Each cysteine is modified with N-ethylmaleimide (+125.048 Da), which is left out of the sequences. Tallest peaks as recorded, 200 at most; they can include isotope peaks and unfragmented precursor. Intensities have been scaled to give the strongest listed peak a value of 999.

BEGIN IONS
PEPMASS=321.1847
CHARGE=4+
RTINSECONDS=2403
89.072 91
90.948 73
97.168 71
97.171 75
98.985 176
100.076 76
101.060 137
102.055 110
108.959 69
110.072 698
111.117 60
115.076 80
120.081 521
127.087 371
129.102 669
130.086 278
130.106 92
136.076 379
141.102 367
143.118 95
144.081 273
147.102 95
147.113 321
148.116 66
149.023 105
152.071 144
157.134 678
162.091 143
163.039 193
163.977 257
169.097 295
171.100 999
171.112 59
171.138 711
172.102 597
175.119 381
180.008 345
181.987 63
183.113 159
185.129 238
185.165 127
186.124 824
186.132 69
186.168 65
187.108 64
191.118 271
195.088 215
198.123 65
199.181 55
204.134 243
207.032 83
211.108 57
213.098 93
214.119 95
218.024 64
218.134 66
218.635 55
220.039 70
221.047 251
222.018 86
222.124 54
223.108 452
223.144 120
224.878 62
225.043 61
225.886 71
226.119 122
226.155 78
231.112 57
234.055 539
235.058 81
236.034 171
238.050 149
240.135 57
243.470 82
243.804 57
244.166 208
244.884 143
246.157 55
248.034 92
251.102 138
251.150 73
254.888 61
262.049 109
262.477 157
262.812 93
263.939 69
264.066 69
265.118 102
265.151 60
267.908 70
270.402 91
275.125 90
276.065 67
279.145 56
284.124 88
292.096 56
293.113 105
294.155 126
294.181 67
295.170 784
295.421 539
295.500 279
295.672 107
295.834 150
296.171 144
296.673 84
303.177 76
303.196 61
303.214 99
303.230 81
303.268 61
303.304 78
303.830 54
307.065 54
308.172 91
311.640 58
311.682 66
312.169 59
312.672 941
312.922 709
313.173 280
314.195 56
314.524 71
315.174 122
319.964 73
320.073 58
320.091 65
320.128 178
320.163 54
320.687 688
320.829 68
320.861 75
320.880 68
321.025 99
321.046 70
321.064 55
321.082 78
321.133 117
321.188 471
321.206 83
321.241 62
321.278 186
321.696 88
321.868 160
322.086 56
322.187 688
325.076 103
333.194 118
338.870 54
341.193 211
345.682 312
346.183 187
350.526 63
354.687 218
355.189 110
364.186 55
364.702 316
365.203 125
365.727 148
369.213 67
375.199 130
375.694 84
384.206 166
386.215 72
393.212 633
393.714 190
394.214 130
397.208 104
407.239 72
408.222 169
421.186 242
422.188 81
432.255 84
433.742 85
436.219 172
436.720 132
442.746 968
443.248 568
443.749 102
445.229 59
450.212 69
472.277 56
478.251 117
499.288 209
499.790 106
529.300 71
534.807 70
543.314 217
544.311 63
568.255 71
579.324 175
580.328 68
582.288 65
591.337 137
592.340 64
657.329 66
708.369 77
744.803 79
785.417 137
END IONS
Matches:
- NVALVGHLHHGK: confident, 99%
Modified residues: none; Molecular formula: C57H92N20O14; Intensity explained: 30%; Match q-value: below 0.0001
Fragment annotation: 171.100 (y3(2+)), 442.746 (y8(2+)), 186.124 (a2), 110.072 (Imm-H), 129.102 (y1-H2O), 393.212 (y7(2+)), 443.248 (y8(2+) isotope), 321.188 (p(4+)), 147.113 (y1), 364.702 (y6(2+)), 295.500 (y8(3+)), 130.086 (y1-NH3), 204.134 (y2), 341.193 (y3), 499.288 (y9(2+)), 393.714 (y7(2+) isotope), 262.477 (y7(3+)), 295.834 (y8(3+) isotope), 296.171 (y8(3+) 2nd isotope), 591.337 (y5), 785.417 (y7), 394.214 (y7(2+) 2nd isotope), 294.155 (int VGH), 365.203 (y6(2+) isotope), 333.194 (y9(3+)), 478.251 (y4), 499.790 (y9(2+) isotope), 443.749 (y8(2+) 2nd isotope), 214.119 (b2), 262.812 (y7(3+) isotope), 130.106 (y1-H2O isotope), 308.172 (int GHL), 243.470 (y6(3+)), 407.239 (int LVGH), 534.807 (y10(2+)), 267.908 (y10(4+)), 148.116 (y1 isotope), 592.340 (y5 isotope), 187.108 (y2-NH3), 445.229 (int GHLH), 243.804 (y6(3+) isotope)

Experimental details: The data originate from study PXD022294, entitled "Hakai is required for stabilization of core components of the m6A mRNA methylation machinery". Source species: Drosophila melanogaster. The digestion used trypsin. Setup: Q Exactive Plus, HCD.